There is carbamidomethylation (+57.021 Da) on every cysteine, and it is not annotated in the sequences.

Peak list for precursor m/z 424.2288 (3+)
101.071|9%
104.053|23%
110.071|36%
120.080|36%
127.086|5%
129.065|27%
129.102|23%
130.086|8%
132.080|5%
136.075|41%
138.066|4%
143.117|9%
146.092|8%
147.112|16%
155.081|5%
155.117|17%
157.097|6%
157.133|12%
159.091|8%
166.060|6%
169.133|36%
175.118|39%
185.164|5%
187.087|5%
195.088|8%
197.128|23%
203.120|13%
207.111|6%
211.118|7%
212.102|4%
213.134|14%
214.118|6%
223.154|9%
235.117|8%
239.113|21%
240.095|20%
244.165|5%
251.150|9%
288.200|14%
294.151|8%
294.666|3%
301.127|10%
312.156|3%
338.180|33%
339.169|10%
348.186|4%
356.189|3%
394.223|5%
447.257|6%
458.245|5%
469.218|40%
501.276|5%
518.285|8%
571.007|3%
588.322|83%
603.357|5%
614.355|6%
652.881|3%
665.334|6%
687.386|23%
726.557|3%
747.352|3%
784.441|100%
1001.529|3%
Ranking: {"QQVMPVYHIR": "firm"}
Monoisotopic mass: 1269.6652 Da
Error: -0.5 ppm
Matched intensity: 65%
Backbone bonds with an ion: 7 of 9
Measured neutral mass: 1269.665 Da
Peak labels:
mz,ion
784.441,y6+
588.322,y4+
136.075,immonium Y
469.218,b4-H2O+
175.118,y1+
169.133,internal PV-CO
110.071,immonium H
338.180,b3-H2O+
104.053,immonium M
197.128,internal PV
687.386,y5+
239.113,b2-H2O+
240.095,b2-NH3+
288.200,y2+
213.134,y3++
301.127,internal YH
339.169,b3-NH3+
101.071,a1+
223.154,internal HI-CO
251.150,internal HI
665.334,b6-H2O+
458.245,y7++
294.666,y4++
356.189,b3+

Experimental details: Digestion enzyme: trypsin. The instrument in this experiment was Q Exactive. Fragment peaks have been charge-reduced to 1+ wherever their charge could be determined.